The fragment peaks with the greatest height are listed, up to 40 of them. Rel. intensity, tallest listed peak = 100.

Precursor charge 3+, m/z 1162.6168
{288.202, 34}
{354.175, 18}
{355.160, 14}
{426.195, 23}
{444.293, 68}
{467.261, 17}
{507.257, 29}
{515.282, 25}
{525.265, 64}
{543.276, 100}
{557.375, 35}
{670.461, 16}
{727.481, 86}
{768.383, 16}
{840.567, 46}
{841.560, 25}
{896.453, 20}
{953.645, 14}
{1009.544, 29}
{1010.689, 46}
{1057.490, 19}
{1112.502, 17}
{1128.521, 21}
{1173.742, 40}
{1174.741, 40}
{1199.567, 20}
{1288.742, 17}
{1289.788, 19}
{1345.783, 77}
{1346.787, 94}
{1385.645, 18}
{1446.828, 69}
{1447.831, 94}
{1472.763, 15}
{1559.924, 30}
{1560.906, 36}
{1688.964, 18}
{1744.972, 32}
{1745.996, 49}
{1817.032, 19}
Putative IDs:
1. APSSTVPGAGAIGSSSSGGAAAGGALTGDYGLLGLLGVIR (probable, 90%)
Modified residues: none
Elemental formula: C150H249N43O52
Precursor mass error: +3.6 ppm
Intensity explained: 78%
Bonds covered: 18 of 39
Protein match: NOT2/NOT3/NOT5 C-terminal domain-containing protein (PHATRDRAFT_43176, B7FQW3)
Species: Phaeodactylum tricornutum
Residues the ladder does not order: A1-V6, P7-A9, G10-A11, G13-A22, G23-A25, G37-V38, I39-R40
Peak assignments: y2+ at 288.202 | internal-PGAGA at 354.175 | b5-H2O+ at 426.195 | y4+ at 444.293 | internal-PGAGAI at 467.261 | a6+ at 515.282 | b6-H2O+ at 525.265 | b6+ at 543.276 | y5+ at 557.375 | y6+ at 670.461 | y7+ at 727.481 | b9+ at 768.383 | y8+ at 840.567 | b11+ at 896.453 | y9+ at 953.645 | b12+ at 1009.544 | y10+ at 1010.689 | y11+ at 1173.742 | y11+ M+1 at 1174.741 | y12+ at 1288.742 | y13+ at 1345.783 | y13+ M+1 at 1346.787 | y14+ at 1446.828 | y14+ M+1 at 1447.831 | y15+ at 1559.924 | y18+ at 1744.972

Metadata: Sample: Phaeodactylum tricornutum. Digest: trypsin. These spectra were measured on Q Exactive Plus.